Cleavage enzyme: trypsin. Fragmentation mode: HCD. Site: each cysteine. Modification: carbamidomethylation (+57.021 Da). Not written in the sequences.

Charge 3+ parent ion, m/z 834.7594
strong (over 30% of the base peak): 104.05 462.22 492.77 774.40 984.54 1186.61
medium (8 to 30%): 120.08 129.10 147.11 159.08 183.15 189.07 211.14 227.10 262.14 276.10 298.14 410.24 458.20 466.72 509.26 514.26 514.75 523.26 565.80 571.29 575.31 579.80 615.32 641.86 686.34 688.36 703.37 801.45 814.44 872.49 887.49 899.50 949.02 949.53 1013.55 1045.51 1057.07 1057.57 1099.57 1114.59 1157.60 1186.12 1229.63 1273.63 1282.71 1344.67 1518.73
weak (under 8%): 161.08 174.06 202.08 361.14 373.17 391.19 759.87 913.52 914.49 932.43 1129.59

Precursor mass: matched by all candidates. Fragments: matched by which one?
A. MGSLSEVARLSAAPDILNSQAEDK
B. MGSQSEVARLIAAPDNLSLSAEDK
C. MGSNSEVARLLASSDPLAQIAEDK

MGSNSEVARLLASSDPLAQIAEDK (C).

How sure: high, 99%
Assignments: imm. M at 104.05, y1-H2O at 129.10, y1 at 147.11, internal-AS at 159.08, a2 at 161.08, internal-PL-CO at 183.15, b2 at 189.07, internal-SN at 202.08, internal-PL at 211.14, y2 at 262.14, b3 at 276.10, internal-ASSD at 361.14, y3-H2O at 373.17, y3 at 391.19, internal-PLAQ at 410.24, b9-NH3^2 at 458.20, y4 at 462.22, b9^2 at 466.72, y9^2 at 492.77, b10-H2O^2 at 514.26, b10-NH3^2 at 514.75, b10^2 at 523.26, b11-NH3^2 at 571.29, y5 at 575.31, b11^2 at 579.80, b12^2 at 615.32, y6-NH3 at 686.34, y6 at 703.37, b15^2 at 759.87, y7 at 774.40, y8 at 887.49, y17^2 at 899.50, b9 at 932.43, y18^2 at 949.02, y18^2 M+1 at 949.53, y9 at 984.54, y19^2 at 1013.55, b10 at 1045.51, y20^2 at 1057.07, y20^2 M+1 at 1057.57, y10 at 1099.57, y22^2 at 1157.60, y23^2 at 1186.12, y23^2 M+1 at 1186.61, b12 at 1229.63, y12 at 1273.63, y13 at 1344.67, b15 at 1518.73